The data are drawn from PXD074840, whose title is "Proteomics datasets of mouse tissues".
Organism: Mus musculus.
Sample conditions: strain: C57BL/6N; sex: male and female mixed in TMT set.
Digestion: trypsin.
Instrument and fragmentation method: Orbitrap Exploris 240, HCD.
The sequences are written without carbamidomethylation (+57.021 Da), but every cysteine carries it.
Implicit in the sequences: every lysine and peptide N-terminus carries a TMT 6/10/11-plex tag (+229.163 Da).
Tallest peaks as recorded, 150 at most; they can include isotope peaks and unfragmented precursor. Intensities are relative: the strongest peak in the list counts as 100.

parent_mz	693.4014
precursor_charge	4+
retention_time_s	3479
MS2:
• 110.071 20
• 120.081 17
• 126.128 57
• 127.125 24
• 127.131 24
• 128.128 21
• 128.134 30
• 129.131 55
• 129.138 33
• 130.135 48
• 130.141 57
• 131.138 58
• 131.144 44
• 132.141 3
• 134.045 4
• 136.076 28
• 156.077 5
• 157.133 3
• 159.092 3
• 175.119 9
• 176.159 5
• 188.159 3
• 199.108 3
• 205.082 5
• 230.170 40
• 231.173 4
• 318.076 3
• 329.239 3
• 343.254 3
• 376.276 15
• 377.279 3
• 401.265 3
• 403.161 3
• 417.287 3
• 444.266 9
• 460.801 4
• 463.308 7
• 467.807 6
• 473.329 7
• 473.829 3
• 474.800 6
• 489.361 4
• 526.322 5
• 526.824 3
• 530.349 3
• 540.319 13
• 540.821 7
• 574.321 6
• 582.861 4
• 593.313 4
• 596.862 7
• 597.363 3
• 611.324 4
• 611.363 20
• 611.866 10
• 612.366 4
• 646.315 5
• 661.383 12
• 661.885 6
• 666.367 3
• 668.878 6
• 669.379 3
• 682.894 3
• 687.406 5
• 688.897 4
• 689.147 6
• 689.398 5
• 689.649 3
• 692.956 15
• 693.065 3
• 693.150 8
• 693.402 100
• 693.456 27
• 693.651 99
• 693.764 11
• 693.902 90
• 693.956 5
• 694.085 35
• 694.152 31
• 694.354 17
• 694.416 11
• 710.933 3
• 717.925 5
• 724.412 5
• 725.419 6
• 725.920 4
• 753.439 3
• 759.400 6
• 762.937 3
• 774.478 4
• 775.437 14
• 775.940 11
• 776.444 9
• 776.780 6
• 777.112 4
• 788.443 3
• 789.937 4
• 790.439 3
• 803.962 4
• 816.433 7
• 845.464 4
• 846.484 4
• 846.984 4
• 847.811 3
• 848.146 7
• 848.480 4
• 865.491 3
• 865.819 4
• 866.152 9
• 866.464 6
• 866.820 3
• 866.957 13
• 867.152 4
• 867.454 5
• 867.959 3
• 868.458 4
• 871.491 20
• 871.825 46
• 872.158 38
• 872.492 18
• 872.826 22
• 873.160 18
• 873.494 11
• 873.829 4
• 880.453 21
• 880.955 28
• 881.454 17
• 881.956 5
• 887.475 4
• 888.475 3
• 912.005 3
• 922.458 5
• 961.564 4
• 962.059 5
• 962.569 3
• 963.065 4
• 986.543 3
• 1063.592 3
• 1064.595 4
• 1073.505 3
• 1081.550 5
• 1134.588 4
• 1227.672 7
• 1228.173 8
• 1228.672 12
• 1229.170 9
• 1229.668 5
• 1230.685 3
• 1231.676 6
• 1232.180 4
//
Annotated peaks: 376.276 y1 +K, 463.308 y2 +S, 467.807 y4++ +NK, 611.363 y7++ +GTE, 668.878 y8++ +D, 725.419 y9++ +L, 789.937 y10++ +E, 846.484 y11++ +I, 912.005 y12++ +M, 329.239 b1 +V, 444.266 b2 +D, 401.265 b3++ +K, 474.800 b4++ +F, 540.319 b5++ +M, 596.862 b6++ +I, 661.383 b7++ +E, 717.925 b8++ +L, 775.437 b9++ +D, 845.464 b11-H2O++, 688.897 p-H2O++++, 689.147 p-NH3++++, 693.402 p++++, 120.081 imm. F, 230.170 cleaved tag, 126.128 reporter ion, 127.125 reporter ion, 127.131 reporter ion, 128.128 reporter ion, 128.134 reporter ion, 129.131 reporter ion, 129.138 reporter ion, 130.135 reporter ion, 130.141 reporter ion, 131.138 reporter ion, 131.144 reporter ion, 132.141 reporter ion 13C, 231.173 cleaved tag 13C, 377.279 y1 13C, 540.821 b5++ 13C, 597.363 b6++ 13C, 611.866 y7++ 13C, 612.366 y7++ 13C2, 661.885 b7++ 13C, 669.379 y8++ 13C, 689.398 p-NH3++++ 13C, 689.649 p-NH3++++ 13C2, 693.651 p++++ 13C, 693.902 p++++ 13C2, 694.152 p++++ 13C3, 725.920 y9++ 13C, 775.940 b9++ 13C, 776.444 b9++ 13C2, 790.439 y10++ 13C, 846.984 y11++ 13C
Sequence: VDKFMIELDGTENKSK [99%]
PTMs: only the fixed ones; Molecular formula: C112[13C]16H212N24[15N]4O36S; Calculated mass: 2769.5758 Da; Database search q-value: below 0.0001; Source protein: Beta-enolase (Eno3, P21550); Measured neutral mass: 2769.576 Da